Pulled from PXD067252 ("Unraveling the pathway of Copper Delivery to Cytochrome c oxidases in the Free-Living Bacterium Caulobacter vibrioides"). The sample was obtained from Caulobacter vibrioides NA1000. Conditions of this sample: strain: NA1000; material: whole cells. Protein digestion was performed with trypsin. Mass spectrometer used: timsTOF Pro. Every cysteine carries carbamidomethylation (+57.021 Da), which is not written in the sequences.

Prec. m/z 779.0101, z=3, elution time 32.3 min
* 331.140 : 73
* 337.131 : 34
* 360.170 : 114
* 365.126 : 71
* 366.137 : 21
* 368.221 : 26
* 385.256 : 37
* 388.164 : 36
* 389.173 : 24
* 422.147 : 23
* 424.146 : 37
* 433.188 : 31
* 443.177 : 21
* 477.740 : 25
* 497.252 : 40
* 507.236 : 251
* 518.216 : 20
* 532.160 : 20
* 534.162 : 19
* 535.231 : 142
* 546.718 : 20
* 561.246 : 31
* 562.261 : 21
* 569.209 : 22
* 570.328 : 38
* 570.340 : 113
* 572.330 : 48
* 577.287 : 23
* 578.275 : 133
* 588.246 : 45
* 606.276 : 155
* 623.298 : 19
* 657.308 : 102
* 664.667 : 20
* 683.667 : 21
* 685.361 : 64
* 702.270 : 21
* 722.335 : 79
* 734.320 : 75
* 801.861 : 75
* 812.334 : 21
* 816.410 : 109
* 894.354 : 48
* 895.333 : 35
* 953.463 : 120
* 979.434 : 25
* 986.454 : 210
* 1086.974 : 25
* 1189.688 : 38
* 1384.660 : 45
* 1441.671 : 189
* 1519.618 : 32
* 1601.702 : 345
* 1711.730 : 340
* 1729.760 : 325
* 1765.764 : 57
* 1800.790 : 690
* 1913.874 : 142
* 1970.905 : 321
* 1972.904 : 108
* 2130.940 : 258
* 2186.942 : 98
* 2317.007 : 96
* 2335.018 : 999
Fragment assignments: {"331.140": "internal CGL", "337.131": "a3", "365.126": "b3", "385.256": "y3", "388.164": "internal GCGL", "422.147": "b4", "507.236": "a5", "535.231": "b5", "570.340": "y5", "577.287": "y10(2+)", "578.275": "a6", "606.276": "b6", "657.308": "y11(2+)", "685.361": "y6", "734.320": "b7", "816.410": "y7", "894.354": "b8", "953.463": "y8", "1384.660": "y12", "1441.671": "y13", "1519.618": "b14", "1601.702": "y14", "1711.730": "y15-H2O", "1729.760": "y15", "1800.790": "y16", "1913.874": "y17", "1970.905": "y18", "2130.940": "y19", "2335.018": "prec"}
Candidate: FGCGLAQCGACTVHMDGQPIR
Confidence in the match: almost certain
Also possible: none
Mass error: -1.8 ppm
Matched intensity: 77%
Cleavages seen: 15 of 20
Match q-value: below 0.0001
Source protein: Aerobic-type carbon monoxide dehydrogenase, small subunit CoxS (CCNA_00022, A0A0H3C536)
Position in protein: 37-57
Residues whose order the peaks leave open: F1-G2, T12-V13, G17-Q18, P19-R21